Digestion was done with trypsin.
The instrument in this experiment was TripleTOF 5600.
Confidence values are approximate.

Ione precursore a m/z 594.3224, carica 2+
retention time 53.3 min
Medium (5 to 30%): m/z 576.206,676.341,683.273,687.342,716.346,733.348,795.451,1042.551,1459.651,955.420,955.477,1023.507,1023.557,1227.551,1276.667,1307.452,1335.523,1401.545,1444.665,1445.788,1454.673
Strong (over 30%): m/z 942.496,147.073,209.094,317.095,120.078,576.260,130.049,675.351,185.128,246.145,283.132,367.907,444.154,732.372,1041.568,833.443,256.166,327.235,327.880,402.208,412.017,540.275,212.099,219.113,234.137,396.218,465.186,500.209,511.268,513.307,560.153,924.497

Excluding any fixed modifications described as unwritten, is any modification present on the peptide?
No reportable modification.

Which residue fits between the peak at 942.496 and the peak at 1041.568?
The observed gap, 99.072, agrees with the residue mass of valine (V), 99.068.

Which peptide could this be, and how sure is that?
ALAVTGPGGAFVQ
P(correct): 99%
Other possibilities: none in contention

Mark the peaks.
120.078 → imm. F
130.049 → y1-17
185.128 → b2
246.145 → y2
256.166 → b3
513.307 → b6
675.351 → y7
732.372 → y8
795.451 → b10
924.497 → b11-18
942.496 → b11
1023.557 → b12-18
1041.568 → b12

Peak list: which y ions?
y2, y7 and y8.